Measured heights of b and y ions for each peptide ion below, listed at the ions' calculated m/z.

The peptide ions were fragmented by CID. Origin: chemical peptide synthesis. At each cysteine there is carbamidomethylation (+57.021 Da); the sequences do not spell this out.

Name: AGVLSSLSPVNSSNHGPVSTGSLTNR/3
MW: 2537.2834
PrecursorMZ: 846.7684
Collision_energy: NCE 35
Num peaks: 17
341.218 3 b4
428.250 2 b5
515.282 2 b6
628.366 5 b7
713.855 1 y14++
715.398 4 b8
748.395 1 y7
757.371 3 y15++
814.393 4 y16++
835.427 9 y8
912.453 65 y18++
955.969 100 y19++
1012.511 32 y20++
1056.027 34 y21++
1088.569 1 y11
1099.543 54 y22++
1156.085 8 y23++

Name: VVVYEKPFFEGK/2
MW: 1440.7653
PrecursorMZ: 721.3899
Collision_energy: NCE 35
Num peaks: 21
204.134 1 y2
298.213 6 b3
333.177 2 y3
426.734 3 y7++
461.276 3 b4
480.245 7 y4
491.256 10 y8++
572.787 22 y9++
590.318 6 b5
622.322 100 y10++
627.314 2 y5
671.856 15 y11++
724.366 4 y6
852.461 33 y7
962.535 2 b8
981.504 30 y8
1109.603 5 b9
1144.567 40 y9
1238.646 15 b10
1243.636 24 y10
1295.667 3 b11

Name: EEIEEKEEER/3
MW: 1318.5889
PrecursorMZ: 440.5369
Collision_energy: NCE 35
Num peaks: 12
175.119 1 y1
259.092 4 b2
281.627 1 y4++
304.162 5 y2
345.674 51 y5++
372.177 3 b3
410.196 63 y6++
433.204 6 y3
474.717 100 y7++
501.219 1 b4
531.259 18 y8++
562.247 3 y4

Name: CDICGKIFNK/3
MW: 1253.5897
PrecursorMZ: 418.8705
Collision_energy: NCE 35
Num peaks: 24
147.113 9 y1
204.616 2 y3++
261.156 14 y2
276.065 16 b2
325.205 5 y5++
353.716 29 y6++
367.652 6 b6++
389.149 21 b3
408.224 31 y3
424.194 3 b7++
433.731 62 y7++
490.273 100 y8++
497.728 41 b8++
521.308 29 y4
547.787 62 y9++
549.180 15 b4
554.749 13 b9++
606.201 3 b5
649.403 1 y5
706.425 5 y6
734.296 3 b6
847.380 1 b7
866.455 1 y7
994.448 1 b8

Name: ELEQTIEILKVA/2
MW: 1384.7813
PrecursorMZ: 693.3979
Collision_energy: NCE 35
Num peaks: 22
243.134 2 b2
317.218 22 y3
372.177 2 b3
430.302 10 y4
443.784 1 y8++
500.235 4 b4
543.386 8 y5
572.335 3 y10++
599.340 22 b10++
601.283 8 b5
628.877 4 y11++
648.874 100 b11++
672.429 22 y6
714.367 12 b6
785.513 5 y7
843.409 7 b7
886.561 6 y8
956.494 17 b8
1014.619 4 y9
1069.578 51 b9
1143.662 3 y10
1197.672 25 b10

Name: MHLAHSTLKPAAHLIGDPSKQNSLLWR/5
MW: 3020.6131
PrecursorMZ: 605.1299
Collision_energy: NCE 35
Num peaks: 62
269.107 23 b2
295.647 2 b5++
339.163 2 b6++
361.198 5 y2
377.880 1 y9+++
382.191 8 b3
389.687 1 b7++
410.231 3 y10+++
446.229 3 b8++
448.574 2 y11+++
453.228 5 b4
458.754 3 y7++
465.915 19 b13+++
474.282 9 y3
503.610 57 b14+++
505.276 2 y13+++
510.276 9 b9++
522.801 9 y8++
541.305 18 b15+++
542.970 5 y14+++
558.803 5 b10++
560.312 6 b16+++
566.317 7 y9++
587.366 28 y4
588.657 9 y15+++
590.287 8 b5
598.654 76 b17+++
612.336 2 y16+++
614.844 100 y10++
629.840 3 b12++
631.005 4 b18+++
660.016 8 b19+++
668.366 15 y18+++
672.357 7 y11++
674.398 6 y5
677.319 6 b6
698.369 22 b13++
700.868 48 y12++
702.714 7 b20+++
711.064 6 y19+++
745.400 6 b21+++
748.759 5 y20+++
754.911 8 b14++
757.410 50 y13++
778.366 3 b7
782.441 3 y21+++
783.415 2 b22+++
788.441 12 y6
811.453 2 b15++
812.425 9 b23+++
813.952 17 y14++
857.138 1 y23+++
880.817 1 y24+++
882.481 2 y15++
891.451 5 b8
897.478 4 b17++
916.500 9 y7
918.000 5 y16++
918.512 2 y25+++
989.520 4 b19++
1002.045 4 y18++
1044.595 1 y8

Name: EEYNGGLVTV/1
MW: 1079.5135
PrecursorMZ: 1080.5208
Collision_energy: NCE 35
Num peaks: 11
422.156 3 b3
488.308 8 y5
536.199 2 b4
545.329 4 y6
593.220 2 b5
650.242 3 b6
659.372 7 y7
763.326 29 b7
822.436 12 y8
862.394 100 b8
963.442 46 b9

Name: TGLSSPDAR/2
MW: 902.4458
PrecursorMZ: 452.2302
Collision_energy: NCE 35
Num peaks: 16
159.076 7 b2
175.119 2 y1
229.622 2 y4++
246.156 34 y2
272.160 31 b3
273.138 3 y5++
359.193 14 b4
373.196 15 y7++
401.706 2 y8++
446.225 2 b5
458.236 10 y4
545.268 40 y5
632.300 100 y6
658.304 12 b7
745.384 11 y7
802.405 2 y8

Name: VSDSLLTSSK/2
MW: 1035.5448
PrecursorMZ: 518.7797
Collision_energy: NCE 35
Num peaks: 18
187.108 23 b2
234.145 5 y2
302.135 7 b3
321.177 21 y3
389.167 10 b4
422.225 53 y4
425.729 1 y8++
469.245 3 y9++
502.251 30 b5
535.309 63 y5
615.335 20 b6
648.393 22 y6
716.383 6 b7
735.425 27 y7
803.415 2 b8
850.452 100 y8
890.447 2 b9
937.484 39 y9

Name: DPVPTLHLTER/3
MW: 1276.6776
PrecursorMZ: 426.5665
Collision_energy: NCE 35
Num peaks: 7
213.087 3 b2
312.155 14 b3
405.209 2 y3
409.208 1 b4
483.772 100 y8++
518.293 2 y4
533.306 14 y9++

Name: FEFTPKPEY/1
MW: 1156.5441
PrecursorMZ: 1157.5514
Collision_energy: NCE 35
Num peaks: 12
408.177 47 y3
424.187 3 b3
525.234 5 b4
536.271 9 y4
622.287 2 b5
633.324 100 y5
734.372 14 y6
750.382 16 b6
847.435 3 b7
881.440 31 y7
976.477 31 b8
1010.483 2 y8

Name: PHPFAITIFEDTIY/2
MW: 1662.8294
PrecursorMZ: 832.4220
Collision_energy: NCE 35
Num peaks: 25
295.165 3 y2
396.213 1 y3
479.240 4 b4
511.240 2 y4
512.784 3 b9++
550.277 9 b5
577.306 8 b10++
634.819 18 b11++
640.282 4 y5
663.361 78 b6
685.343 66 b12++
741.885 100 b13++
764.409 15 b7
783.896 3 y13++
787.351 15 y6
877.493 46 b8
900.435 2 y7
1001.483 6 y8
1024.562 25 b9
1114.567 1 y9
1153.604 18 b10
1268.631 13 b11
1369.679 16 b12
1429.725 2 y12
1482.763 2 b13

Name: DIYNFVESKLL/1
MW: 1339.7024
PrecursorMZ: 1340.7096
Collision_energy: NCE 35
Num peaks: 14
460.313 2 y4
506.225 2 b4
589.356 5 y5
653.293 20 b5
688.424 3 y6
752.361 12 b6
835.492 2 y7
881.404 13 b7
949.535 3 y8
968.436 16 b8
1096.531 12 b9
1112.599 4 y9
1209.615 100 b10
1225.683 6 y10

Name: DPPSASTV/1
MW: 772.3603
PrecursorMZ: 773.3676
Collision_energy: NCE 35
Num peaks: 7
310.140 5 b3
397.172 9 b4
468.209 33 b5
555.241 61 b6
561.288 61 y6
656.289 100 b7
658.341 27 y7